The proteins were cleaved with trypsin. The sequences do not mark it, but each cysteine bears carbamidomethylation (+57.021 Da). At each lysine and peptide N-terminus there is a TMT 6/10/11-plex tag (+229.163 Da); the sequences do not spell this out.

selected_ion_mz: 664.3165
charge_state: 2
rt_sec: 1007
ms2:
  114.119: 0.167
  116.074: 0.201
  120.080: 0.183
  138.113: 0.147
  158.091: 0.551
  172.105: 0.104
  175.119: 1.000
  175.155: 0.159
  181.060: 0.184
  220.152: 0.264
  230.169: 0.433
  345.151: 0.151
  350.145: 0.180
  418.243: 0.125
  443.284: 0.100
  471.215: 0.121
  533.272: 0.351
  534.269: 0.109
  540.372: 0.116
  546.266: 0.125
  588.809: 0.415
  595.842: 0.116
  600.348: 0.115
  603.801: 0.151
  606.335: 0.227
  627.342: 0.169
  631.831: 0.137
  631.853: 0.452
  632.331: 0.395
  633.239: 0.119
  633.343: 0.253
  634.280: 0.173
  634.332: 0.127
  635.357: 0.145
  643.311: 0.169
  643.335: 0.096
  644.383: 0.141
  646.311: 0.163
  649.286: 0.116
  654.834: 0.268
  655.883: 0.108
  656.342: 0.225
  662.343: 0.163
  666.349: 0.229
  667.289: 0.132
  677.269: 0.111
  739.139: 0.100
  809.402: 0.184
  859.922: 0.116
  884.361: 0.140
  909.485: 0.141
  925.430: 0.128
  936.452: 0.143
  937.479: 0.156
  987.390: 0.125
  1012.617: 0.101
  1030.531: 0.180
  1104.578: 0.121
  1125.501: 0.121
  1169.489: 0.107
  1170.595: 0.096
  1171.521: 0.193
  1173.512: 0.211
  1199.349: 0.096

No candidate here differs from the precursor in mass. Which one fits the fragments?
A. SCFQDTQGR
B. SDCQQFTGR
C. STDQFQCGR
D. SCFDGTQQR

Answer C: STDQFQCGR. Totals of matched b and y ions: 1 for A, 1 for B, 5 for C and 1 for D.

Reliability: 0.98
Interpreted peaks: imm(F) 120.080; y1-NH3 158.091; y1 175.119; tag ion 230.169; b2 418.243; b3 533.272; b4-H2O 643.311; y5 667.289; b6 936.452